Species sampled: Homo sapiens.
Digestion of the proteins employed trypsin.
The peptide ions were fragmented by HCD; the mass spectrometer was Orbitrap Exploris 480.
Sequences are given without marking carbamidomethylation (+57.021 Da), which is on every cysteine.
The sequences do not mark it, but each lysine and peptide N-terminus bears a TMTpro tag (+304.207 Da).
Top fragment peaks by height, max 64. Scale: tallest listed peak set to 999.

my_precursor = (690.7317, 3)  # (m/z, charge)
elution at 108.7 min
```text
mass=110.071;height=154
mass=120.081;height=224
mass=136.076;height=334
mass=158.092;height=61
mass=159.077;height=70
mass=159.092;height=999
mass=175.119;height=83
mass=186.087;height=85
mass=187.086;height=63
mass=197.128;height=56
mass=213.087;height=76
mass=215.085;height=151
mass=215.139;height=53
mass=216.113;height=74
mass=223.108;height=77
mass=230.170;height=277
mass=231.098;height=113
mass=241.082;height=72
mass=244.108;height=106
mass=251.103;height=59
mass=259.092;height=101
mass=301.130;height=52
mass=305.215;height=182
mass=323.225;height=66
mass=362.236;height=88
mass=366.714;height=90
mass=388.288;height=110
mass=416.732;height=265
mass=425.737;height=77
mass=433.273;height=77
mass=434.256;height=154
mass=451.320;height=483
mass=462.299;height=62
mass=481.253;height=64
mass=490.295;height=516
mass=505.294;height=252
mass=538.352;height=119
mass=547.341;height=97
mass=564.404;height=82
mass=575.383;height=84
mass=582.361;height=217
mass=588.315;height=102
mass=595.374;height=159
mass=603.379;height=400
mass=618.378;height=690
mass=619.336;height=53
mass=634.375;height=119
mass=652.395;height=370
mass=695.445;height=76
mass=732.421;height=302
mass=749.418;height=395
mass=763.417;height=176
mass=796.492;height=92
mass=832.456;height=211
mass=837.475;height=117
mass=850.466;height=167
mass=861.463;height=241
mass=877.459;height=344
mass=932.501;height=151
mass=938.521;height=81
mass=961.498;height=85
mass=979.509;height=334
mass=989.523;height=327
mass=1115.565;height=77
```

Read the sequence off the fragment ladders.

The precursor's neutral mass is 2069.173 Da, given m/z 690.7317 and charge 3+.

Start at 19.018 (water plus a proton) and follow the y series from the C-terminus:
y1 451.320: +432.302 = K(+304.21)
y2 582.361: +131.041 = M
y3 695.445: +113.084 = L/I
y4 796.492: +101.047 = T
Last y -> MH+ (whole peptide): 1273.69 = an unassigned stretch

b series, reading in from the N-terminus, initial value a proton (1.007):
b1 434.256: +433.249 = E with the terminal +304.21
b2 547.341: +113.085 = L/I
b3 634.375: +87.034 = S
b4 763.417: +129.042 = E
b5 877.459: +114.042 = N

The complement of y 796.492 lies 397.24 from b 877.459: an unassigned stretch

Partial sequence: ELSEN[gap 397.24]TLMK. Mass does not tell L from I, so L stands for either.

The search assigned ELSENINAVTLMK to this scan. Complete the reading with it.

INAV weighs 397.233, for the gap of 397.24.
The whole peptide comes to 2069.169 Da, against 2069.173 measured.

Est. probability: 99%
Ion assignments:
451.320 → y1
877.459 → b5
582.361 → y2
305.215 → tag ion
763.417 → b4
434.256 → b1
634.375 → b3
547.341 → b2
796.492 → y4
695.445 → y3
Probably co-isolated: GQIEEAGWSYVGGWTGQGGSK, 4+, precursor 691.36. Ions: b2 490.295, y2 538.352, y3 595.374, b3 603.379, y4 652.395, b4 732.421, y6 837.475, b5 861.463, b6 932.501, y7 938.521, b7 989.523